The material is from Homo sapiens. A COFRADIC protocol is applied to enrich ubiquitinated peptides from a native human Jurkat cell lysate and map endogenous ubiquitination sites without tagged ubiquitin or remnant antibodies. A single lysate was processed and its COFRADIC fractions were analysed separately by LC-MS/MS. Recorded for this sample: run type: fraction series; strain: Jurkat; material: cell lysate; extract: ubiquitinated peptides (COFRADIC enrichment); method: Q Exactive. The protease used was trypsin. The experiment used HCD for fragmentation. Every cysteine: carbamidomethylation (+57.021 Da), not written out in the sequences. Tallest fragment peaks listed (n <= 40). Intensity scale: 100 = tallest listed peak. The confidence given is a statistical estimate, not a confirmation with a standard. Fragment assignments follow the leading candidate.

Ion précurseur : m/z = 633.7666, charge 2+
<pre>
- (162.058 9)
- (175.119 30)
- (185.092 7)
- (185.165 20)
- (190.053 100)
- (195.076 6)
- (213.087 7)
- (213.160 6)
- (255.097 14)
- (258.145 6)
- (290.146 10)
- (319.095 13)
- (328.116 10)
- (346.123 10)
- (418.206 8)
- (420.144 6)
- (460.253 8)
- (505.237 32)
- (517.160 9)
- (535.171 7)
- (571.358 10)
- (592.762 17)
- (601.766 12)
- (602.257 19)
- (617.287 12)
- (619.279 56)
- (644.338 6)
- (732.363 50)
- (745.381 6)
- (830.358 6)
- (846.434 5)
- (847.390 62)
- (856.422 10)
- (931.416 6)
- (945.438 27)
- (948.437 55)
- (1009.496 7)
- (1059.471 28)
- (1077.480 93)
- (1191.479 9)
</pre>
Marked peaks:
175.119 → y1
290.146 → y2
418.206 → y3
505.237 → y4
619.279 → y5
732.363 → y6
847.390 → y7
948.437 → y8
1077.480 → y9
190.053 → b1
319.095 → b2
420.144 → b3
535.171 → b4
602.257 → y5-NH3
830.358 → y7-NH3
931.416 → y8-NH3
1059.471 → y9-H2O
255.097 → b2-CH4SO
517.160 → b4-H2O
162.058 → a1
601.766 → parent-CH4SO++
328.116 → internal ETD-H2O
346.123 → internal ETD
Call: (ac)-M(ox)ETDLNSQDR (confidence 0.99)
Modified residues: acetylation on the N-terminus and oxidation on M1 | Theoretical neutral mass: 1265.5194 Da | Matched intensity: 79% | Cleavages seen: 9 of 9 | Protein: Autophagy-related protein 13 (ATG13, O75143) | Order taken from the database: none